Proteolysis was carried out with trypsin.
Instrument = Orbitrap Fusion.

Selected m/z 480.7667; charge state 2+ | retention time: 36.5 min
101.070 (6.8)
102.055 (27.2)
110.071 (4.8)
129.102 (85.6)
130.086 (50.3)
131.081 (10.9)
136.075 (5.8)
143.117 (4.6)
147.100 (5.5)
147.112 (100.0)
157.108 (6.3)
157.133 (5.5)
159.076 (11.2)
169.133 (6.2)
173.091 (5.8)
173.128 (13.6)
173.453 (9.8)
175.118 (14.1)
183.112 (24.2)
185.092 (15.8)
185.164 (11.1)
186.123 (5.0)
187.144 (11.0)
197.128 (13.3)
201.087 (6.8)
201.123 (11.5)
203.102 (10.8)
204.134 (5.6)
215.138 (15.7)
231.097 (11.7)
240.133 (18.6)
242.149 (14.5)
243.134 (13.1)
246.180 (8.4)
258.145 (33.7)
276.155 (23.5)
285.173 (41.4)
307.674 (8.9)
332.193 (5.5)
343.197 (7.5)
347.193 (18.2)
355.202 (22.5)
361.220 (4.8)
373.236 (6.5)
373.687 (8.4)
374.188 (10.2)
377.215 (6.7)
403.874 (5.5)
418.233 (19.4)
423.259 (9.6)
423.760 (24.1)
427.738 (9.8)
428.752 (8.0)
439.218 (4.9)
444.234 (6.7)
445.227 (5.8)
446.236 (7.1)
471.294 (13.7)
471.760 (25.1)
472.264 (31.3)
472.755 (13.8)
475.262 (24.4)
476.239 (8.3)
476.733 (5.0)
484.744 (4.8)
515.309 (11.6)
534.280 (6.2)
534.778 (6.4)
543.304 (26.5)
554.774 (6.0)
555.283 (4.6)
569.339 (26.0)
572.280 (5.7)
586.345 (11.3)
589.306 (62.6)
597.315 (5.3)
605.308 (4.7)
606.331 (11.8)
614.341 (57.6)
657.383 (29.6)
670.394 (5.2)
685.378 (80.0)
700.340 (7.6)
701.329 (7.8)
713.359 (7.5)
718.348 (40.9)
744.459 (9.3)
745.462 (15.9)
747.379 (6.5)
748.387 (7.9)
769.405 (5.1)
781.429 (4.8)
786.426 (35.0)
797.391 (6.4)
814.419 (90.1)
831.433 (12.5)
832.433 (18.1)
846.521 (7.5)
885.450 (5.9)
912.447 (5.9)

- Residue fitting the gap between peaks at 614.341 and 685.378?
  The gap is 71.037, which matches alanine (A), residue mass 71.037.

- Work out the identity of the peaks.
  - 102.055: imm. E
- 129.102: y1-H2O
- 130.086: y1-NH3
- 147.112: y1
- 258.145: y2-H2O
- 276.155: y2
- 307.674: b5²⁺
- 343.197: b6²⁺
- 347.193: y3
- 418.233: y4
- 444.234: b3
- 471.760: precursor-H2O²⁺
- 515.309: a4
- 543.304: b4
- 586.345: a5
- 597.315: b5-NH3
- 614.341: b5
- 657.383: a6
- 685.378: b6
- 786.426: a7
- 797.391: b7-NH3
- 814.419: b7

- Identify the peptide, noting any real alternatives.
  {"RTWVAAEK": "very strong, 99%"}
Likely also present: GALENGGSVR (2+), giving y1 175.118, b3 242.149, y3 361.220, y5 475.262, y6 589.306, y7 718.348, y8 831.433